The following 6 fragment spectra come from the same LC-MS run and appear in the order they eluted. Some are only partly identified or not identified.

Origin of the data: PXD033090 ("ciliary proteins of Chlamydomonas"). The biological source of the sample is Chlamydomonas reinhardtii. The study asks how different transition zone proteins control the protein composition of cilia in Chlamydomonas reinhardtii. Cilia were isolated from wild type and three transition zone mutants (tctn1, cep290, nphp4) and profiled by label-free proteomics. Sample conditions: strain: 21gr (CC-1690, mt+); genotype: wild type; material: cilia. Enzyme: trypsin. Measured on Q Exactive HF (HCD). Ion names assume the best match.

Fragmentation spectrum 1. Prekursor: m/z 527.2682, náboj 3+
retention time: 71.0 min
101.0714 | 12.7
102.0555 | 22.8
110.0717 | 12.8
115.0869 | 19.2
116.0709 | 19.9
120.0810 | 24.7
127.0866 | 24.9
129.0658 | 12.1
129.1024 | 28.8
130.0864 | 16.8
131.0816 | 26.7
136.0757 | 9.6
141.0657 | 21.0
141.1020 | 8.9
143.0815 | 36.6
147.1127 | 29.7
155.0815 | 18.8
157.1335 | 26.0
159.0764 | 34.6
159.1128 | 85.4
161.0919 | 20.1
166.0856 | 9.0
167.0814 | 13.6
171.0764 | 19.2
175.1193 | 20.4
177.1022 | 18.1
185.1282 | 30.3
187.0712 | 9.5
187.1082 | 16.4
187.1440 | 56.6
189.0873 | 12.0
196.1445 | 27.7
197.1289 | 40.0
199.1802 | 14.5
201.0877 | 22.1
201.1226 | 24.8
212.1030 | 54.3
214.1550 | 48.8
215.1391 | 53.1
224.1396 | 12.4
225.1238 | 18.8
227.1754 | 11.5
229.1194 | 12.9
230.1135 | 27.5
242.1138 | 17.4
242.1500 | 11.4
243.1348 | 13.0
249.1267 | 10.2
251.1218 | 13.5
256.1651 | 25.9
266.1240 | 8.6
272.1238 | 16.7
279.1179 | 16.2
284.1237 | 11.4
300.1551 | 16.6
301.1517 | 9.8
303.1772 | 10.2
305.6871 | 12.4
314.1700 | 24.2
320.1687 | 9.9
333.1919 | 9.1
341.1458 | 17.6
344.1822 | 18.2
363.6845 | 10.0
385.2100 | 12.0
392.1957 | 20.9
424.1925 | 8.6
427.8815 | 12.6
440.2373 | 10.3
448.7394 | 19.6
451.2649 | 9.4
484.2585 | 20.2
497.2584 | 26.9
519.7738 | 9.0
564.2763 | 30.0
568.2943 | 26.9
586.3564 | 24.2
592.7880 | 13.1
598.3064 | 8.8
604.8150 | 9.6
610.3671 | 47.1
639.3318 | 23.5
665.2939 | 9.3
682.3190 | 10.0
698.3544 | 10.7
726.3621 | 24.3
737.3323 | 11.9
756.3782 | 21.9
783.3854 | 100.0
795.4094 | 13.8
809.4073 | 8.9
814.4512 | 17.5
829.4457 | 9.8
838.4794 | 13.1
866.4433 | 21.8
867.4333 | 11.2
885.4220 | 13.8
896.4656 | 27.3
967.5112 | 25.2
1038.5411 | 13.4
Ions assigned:
y(1)	147.1127
y(2)	333.1919
y(4)	598.3064
y(6)	756.3782
y(7)	885.4220
y(10)^2	592.7880
y(11)^3	427.8815
y(13)^2	726.3621
b(2)	242.1500
y(1)-H2O	129.1024
y(1)-NH3	130.0864
b(2)-H2O	224.1396
b(2)-NH3	225.1238
b(6)-H2O	564.2763
a(1)	101.0714
a(2)	214.1550
Imm-E	102.0555
Imm-H	110.0717
Suggested sequence: QLGPADLEGTHQWK
Confidence: 0.90
Likely co-fragmented peptide: ASAAELAALGSAAGHAGR [z=3] - b(2) 159.0764, y(1) 175.1193, b(3) 230.1135, b(4) 301.1517, y(3) 303.1772, y(4) 440.2373, y(5) 497.2584, y(6) 568.2943, y(7) 639.3318, y(9) 783.3854, y(10) 896.4656, y(11) 967.5112, y(12) 1038.5411

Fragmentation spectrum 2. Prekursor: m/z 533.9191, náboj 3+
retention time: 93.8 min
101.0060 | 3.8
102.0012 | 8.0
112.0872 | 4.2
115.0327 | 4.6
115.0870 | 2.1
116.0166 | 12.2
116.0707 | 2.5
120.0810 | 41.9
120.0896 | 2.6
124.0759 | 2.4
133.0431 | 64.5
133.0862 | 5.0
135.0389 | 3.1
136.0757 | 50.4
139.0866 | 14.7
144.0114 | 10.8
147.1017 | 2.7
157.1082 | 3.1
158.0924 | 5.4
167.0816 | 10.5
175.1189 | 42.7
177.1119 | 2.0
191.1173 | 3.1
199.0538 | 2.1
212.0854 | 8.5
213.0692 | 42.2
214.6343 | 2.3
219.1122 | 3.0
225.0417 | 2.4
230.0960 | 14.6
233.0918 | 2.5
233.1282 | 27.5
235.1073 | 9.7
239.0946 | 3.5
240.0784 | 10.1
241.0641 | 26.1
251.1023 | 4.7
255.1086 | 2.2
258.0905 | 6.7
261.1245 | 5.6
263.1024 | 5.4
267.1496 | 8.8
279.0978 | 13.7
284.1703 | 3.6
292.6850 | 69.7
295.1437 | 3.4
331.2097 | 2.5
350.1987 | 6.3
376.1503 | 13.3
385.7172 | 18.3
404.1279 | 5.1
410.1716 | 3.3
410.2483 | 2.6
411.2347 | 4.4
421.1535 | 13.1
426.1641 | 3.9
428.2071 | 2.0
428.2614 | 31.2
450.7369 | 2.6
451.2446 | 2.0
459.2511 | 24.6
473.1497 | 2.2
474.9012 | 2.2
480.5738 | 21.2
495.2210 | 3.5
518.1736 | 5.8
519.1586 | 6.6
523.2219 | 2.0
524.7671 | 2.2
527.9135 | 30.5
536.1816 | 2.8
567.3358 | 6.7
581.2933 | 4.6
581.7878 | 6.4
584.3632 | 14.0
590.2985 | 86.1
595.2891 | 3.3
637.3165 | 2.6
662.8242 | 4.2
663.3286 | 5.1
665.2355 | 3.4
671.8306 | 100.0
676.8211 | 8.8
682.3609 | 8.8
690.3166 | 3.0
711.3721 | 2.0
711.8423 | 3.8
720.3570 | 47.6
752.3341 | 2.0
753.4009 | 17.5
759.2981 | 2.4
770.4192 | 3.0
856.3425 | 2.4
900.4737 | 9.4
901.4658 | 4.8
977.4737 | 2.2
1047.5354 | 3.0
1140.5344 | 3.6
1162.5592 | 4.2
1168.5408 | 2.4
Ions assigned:
y(1)	175.1189
y(3)	331.2097
y(4)	428.2614
y(4)^2	214.6343
y(5)	584.3632
y(5)^2	292.6850
y(6)^2	350.1987
y(7)	770.4192
y(7)^2	385.7172
y(8)^2	459.2511
y(10)^2	590.2985
y(11)^2	671.8306
y(12)^2	720.3570
y(12)^3	480.5738
b(2)	258.0905
b(3)	421.1535
b(4)	536.1816
y(1)-H2O	157.1082
y(1)-NH3	158.0924
y(4)-H2O	410.2483
y(4)-NH3	411.2347
y(5)-NH3	567.3358
y(5)-NH3^2	284.1703
y(6)-NH3	682.3609
y(7)-NH3	753.4009
y(8)-NH3	900.4737
y(8)-NH3^2	450.7369
y(9)-NH3	1047.5354
y(10)-NH3	1162.5592
y(10)-H2O^2	581.2933
y(10)-NH3^2	581.7878
y(11)-H2O^2	662.8242
y(12)-NH3^2	711.8423
b(2)-H2O	240.0784
b(4)-H2O	518.1736
b(5)-H2O	665.2355
a(1)	133.0431
a(2)	230.0960
prec-H2O^3	527.9135
internal FA-CO	191.1173
internal FA	219.1122
internal PY-CO	233.1282
internal DF-CO	235.1073
internal YD-CO	251.1023
internal PY	261.1245
internal DF	263.1024
internal FF-CO	267.1496
internal YD	279.0978
internal FF	295.1437
internal PYD	376.1503
internal DFF	410.1716
internal YDF	426.1641
internal PYDF	523.2219
Imm-R-NH3	112.0872
Imm-F	120.0810
Imm-Y	136.0757
y(11)-H2O^2 iso1	663.3286
Suggested sequence: C[Carbamidomethyl]PYDFFADRPGVR
Confidence: 0.99

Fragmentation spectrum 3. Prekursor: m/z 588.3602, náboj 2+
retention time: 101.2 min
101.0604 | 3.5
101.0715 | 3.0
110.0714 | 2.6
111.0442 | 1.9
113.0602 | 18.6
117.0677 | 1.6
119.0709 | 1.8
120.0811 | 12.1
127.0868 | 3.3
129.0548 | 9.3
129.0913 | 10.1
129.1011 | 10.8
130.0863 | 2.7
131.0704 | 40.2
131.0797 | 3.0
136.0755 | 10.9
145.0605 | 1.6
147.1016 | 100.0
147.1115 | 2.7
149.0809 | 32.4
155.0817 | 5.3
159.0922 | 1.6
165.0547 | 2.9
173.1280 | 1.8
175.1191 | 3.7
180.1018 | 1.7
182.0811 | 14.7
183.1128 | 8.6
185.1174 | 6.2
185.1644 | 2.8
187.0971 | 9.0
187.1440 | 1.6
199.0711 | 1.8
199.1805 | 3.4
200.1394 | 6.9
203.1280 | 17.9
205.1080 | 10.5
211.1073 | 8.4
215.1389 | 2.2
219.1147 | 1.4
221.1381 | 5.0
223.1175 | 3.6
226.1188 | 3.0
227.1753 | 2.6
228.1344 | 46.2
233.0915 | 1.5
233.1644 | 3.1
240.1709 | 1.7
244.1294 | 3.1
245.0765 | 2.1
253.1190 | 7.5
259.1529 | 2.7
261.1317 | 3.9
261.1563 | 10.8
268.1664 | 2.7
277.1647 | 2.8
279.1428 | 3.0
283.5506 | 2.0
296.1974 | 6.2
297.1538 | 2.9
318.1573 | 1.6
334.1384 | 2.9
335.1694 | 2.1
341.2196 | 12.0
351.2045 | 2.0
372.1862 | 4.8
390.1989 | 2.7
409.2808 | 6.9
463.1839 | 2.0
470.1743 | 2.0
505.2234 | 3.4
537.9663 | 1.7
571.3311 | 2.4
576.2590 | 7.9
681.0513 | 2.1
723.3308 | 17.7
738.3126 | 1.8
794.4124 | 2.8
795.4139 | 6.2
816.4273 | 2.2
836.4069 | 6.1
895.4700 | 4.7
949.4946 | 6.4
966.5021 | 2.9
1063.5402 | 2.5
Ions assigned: no assignments
Suggested sequence: unidentified
A peptide near this m/z would explain some peaks: LNLLFADENK [z=2] - y(1) 147.1115, b(2) 228.1344, y(2) 261.1563, b(3) 341.2196, y(3) 390.1989, y(4) 505.2234, y(5) 576.2590, y(6) 723.3308, y(8) 949.4946, y(9) 1063.5402

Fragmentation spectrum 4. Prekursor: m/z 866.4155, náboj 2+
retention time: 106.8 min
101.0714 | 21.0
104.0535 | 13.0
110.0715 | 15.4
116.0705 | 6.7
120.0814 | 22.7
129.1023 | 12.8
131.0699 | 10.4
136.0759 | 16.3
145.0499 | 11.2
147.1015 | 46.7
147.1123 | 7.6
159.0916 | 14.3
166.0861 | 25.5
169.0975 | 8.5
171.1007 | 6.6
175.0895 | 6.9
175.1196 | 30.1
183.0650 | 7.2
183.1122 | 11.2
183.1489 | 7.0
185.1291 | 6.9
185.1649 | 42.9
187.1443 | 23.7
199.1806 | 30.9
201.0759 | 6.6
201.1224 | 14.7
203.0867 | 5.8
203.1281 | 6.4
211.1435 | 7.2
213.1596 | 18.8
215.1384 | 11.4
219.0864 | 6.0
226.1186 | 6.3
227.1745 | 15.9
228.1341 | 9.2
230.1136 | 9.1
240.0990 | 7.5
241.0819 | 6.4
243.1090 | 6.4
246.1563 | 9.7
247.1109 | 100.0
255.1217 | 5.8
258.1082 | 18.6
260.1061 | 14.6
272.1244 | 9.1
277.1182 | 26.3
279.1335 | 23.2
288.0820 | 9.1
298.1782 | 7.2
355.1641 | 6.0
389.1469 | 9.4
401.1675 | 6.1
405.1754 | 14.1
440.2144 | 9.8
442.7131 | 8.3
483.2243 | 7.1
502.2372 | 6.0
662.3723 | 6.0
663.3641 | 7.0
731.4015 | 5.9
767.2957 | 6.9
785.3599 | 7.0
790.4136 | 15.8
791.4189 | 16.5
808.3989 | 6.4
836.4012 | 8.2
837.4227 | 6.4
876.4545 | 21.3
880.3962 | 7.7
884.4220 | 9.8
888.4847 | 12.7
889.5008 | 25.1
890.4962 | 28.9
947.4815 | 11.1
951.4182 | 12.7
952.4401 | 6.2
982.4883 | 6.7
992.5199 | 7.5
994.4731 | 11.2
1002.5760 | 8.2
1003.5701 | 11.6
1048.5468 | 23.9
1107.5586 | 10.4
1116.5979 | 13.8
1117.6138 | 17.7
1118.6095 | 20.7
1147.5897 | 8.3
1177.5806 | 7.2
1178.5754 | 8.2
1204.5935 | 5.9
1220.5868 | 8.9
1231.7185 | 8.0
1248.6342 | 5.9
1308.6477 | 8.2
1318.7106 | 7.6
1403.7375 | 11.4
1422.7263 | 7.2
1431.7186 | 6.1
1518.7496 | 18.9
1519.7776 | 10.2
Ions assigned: no assignments
Suggested sequence: no reliable match

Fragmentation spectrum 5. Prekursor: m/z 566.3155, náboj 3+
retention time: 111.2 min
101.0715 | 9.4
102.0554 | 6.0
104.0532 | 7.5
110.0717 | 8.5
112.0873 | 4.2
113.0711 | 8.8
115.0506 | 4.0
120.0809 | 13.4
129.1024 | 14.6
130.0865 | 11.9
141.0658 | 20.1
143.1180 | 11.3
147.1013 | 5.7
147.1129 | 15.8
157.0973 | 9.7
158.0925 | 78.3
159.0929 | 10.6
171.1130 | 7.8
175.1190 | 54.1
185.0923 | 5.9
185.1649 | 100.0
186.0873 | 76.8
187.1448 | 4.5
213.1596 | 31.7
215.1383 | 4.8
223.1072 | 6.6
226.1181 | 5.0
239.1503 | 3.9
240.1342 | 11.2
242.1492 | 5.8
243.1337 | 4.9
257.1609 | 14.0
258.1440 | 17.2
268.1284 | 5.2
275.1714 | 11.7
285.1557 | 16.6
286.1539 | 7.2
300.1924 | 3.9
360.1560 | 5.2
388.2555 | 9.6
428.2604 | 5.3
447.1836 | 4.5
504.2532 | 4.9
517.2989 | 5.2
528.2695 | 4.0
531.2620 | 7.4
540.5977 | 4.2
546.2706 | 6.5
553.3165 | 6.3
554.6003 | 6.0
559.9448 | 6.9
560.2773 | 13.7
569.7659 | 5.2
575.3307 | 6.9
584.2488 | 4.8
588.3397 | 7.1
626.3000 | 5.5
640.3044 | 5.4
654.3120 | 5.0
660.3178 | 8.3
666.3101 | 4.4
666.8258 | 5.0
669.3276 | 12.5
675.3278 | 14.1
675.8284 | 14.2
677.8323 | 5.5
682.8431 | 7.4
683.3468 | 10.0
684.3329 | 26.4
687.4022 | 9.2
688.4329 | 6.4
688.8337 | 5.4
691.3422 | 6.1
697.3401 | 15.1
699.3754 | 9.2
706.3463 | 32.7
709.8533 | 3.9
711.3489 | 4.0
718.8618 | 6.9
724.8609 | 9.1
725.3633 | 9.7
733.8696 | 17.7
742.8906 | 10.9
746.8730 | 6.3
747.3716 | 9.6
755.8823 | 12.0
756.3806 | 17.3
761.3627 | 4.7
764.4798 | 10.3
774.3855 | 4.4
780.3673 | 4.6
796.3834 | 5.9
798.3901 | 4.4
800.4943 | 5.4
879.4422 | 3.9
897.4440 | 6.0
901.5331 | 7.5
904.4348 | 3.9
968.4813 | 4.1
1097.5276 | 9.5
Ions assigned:
y(1)	147.1129
y(2)	275.1714
y(3)	388.2555
y(4)	517.2989
y(5)	588.3397
y(6)	687.4022
y(7)	800.4943
y(8)	901.5331
y(12)^2	699.3754
y(13)^2	742.8906
b(2)	213.1596
b(3)	300.1924
b(8)	897.4440
y(1)-H2O	129.1024
y(1)-NH3	130.0865
y(2)-H2O	257.1609
y(2)-NH3	258.1440
y(5)-NH3^2	286.1539
b(8)-H2O	879.4422
a(2)	185.1649
internal PFD	360.1560
internal PFDHTI	711.3489
Imm-Q	101.0715
Imm-E	102.0554
Imm-H	110.0717
Imm-F	120.0809
Suggested sequence: LVSPFDHTIVAEIQK
Confidence: 0.99

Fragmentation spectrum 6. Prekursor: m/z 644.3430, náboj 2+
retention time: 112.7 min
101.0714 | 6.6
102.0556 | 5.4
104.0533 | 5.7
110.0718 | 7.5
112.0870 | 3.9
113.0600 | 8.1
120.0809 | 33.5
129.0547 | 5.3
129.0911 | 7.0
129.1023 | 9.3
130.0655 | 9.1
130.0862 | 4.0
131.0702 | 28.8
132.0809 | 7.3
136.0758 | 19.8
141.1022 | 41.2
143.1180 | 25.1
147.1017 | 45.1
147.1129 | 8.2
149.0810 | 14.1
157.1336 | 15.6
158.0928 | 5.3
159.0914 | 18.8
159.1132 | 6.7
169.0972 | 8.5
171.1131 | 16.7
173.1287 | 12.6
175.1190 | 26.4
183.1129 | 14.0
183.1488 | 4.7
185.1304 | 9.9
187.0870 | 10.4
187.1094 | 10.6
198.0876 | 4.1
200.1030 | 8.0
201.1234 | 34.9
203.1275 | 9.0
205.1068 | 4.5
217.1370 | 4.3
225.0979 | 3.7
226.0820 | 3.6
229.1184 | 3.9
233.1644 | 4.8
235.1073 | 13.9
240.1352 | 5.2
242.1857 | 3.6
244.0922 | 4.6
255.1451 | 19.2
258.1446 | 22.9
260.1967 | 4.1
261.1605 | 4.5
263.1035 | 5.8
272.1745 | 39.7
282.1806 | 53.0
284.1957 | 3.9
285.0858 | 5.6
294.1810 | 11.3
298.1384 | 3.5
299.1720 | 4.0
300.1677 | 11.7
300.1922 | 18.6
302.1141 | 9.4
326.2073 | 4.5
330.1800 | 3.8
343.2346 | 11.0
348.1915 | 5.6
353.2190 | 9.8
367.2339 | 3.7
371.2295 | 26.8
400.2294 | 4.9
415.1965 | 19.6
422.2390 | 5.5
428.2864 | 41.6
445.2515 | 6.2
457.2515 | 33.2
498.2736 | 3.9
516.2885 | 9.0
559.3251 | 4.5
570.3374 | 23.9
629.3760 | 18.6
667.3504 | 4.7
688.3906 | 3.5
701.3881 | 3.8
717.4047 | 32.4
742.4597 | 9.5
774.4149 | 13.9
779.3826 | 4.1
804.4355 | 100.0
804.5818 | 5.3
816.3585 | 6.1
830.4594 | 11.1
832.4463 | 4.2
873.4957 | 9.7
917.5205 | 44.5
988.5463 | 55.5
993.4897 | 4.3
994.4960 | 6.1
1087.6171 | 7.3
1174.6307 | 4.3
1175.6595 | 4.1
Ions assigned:
y(1)	147.1129
y(2)	260.1967
y(4)	428.2864
y(5)	559.3251
y(7)	717.4047
y(8)	774.4149
y(9)	873.4957
b(2)	300.1677
b(3)	415.1965
y(1)-H2O	129.1023
y(1)-NH3	130.0862
y(2)-H2O	242.1857
a(2)	272.1745
Imm-M	104.0533
Imm-W	159.0914
Suggested sequence: LWDVGSAMPALK
Confidence: 0.95
Likely co-fragmented peptide: LSVAISFIGQPR [z=2] - y(1) 175.1190, b(2) 201.1234, b(3) 300.1922, b(4) 371.2295, y(3) 400.2294, y(4) 457.2515, y(5) 570.3374, y(7) 804.4355, y(8) 917.5205